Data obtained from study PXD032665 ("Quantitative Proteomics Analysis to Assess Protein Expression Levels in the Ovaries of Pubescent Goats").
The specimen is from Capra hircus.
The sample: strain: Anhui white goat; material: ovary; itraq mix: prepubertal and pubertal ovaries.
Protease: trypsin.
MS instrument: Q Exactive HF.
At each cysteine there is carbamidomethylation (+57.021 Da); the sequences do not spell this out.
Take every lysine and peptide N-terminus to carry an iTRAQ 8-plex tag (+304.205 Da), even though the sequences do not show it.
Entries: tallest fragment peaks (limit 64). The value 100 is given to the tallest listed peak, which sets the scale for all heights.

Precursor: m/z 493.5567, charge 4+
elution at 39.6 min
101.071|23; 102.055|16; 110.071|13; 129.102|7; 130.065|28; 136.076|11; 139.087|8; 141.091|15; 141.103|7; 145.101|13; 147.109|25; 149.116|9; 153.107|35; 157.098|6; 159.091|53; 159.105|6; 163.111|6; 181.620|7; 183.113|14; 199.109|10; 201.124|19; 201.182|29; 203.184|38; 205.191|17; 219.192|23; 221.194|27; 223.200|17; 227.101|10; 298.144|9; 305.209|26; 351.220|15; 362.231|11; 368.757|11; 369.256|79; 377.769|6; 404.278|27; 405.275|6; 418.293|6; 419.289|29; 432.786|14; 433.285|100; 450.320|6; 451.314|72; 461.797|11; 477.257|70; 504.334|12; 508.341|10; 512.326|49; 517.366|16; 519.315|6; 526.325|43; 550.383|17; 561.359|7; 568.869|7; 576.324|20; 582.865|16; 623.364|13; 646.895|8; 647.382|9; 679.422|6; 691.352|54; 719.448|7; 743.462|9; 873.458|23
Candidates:
  KQWLQEVK - 0.99
Mods: only the fixed ones; Elemental formula: C70[13C]21H151N22[15N]3O22; Precursor mass error: -5.3 ppm; Matched intensity: 35%; Bonds covered: 7 of 7; Observed mass: 1970.198 Da
Fragment assignments: 451.314 y1 | 550.383 y2 | 679.422 y3 | 369.256 b1++ | 433.285 b2++ | 526.325 b3++ | 582.865 b4++ | 646.895 b5++ | 101.071 Imm-Q | 102.055 Imm-E | 159.091 Imm-W | 305.209 cleaved tag